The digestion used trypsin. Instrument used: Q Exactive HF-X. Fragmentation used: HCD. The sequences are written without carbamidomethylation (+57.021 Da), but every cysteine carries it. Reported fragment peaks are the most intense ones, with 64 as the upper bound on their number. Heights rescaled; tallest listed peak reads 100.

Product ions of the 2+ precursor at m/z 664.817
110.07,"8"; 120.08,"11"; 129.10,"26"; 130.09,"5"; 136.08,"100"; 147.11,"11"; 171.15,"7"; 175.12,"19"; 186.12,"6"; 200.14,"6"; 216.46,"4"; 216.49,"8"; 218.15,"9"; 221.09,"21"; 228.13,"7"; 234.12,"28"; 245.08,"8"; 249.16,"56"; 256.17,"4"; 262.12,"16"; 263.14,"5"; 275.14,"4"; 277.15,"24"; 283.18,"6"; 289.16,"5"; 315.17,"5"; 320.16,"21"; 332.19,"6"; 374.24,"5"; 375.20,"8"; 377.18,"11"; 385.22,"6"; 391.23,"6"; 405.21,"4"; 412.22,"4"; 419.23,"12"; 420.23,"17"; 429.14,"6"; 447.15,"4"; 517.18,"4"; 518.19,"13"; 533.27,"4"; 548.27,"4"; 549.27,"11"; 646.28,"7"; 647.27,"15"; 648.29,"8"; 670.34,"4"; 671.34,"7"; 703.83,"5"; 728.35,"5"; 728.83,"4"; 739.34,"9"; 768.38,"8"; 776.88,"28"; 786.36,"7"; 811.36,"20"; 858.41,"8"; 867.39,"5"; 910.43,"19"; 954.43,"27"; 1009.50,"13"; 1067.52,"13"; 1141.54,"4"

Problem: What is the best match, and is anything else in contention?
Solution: NFISQGTYENR
Estimated probability: 0.99

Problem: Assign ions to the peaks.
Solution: 175.12: y1; 289.16: y2; 739.34: y6; 867.39: y7; 954.43: y8; 1067.52: y9; 262.12: b2; 375.20: b3; 234.12: a2; 120.08: Imm-F; 136.08: Imm-Y